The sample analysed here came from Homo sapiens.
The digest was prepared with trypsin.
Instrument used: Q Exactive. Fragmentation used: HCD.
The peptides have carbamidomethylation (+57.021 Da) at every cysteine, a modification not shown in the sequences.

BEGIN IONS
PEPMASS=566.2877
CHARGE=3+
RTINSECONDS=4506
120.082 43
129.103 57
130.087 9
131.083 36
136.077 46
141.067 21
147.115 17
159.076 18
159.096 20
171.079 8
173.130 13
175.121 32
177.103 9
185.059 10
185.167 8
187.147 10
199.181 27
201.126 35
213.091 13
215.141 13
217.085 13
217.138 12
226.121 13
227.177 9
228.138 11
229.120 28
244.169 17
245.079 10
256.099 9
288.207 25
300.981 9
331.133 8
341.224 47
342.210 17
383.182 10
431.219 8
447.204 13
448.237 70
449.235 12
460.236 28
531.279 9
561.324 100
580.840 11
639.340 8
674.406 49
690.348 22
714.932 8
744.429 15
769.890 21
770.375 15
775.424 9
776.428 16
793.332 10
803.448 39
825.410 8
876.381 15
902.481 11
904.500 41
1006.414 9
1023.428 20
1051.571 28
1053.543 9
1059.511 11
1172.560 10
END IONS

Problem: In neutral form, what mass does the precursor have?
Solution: 1695.841 Da, which is the difference m/z − 1.00728 multiplied by 3.

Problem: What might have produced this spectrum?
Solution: GTDEDKFTEILCLR
Chance of being right: 99%

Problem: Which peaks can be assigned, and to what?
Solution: F immonium = 120.082 | a2 = 131.083 | b2-H2O = 141.067 | b2 = 159.076 | y1 = 175.121 | internal IL-CO = 199.181 | internal TD = 217.085 | internal IL = 227.177 | internal DE = 245.079 | b3-H2O = 256.099 | y2 = 288.207 | y3-NH3 = 431.219 | y3 = 448.237 | y4 = 561.324 | y10-NH3 2+ = 639.340 | y5 = 674.406 | y12 2+ = 769.890 | b7 = 793.332 | y6 = 803.448 | b8-H2O = 876.381 | y7 = 904.500 | b9-NH3 = 1006.414 | b9 = 1023.428 | y8 = 1051.571

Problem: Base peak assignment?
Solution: m/z: 561.324 | Ion: y4 | Description: the last 4 residues (LCLR), charge 1+

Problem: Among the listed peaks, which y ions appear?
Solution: y1, y2, y3, y4, y5, y6, y7, y8 and y12.

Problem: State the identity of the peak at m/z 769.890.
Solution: The signal at m/z 769.890 corresponds to y12 2+, namely the last 12 residues (DEDKFTEILCLR), charge 2+.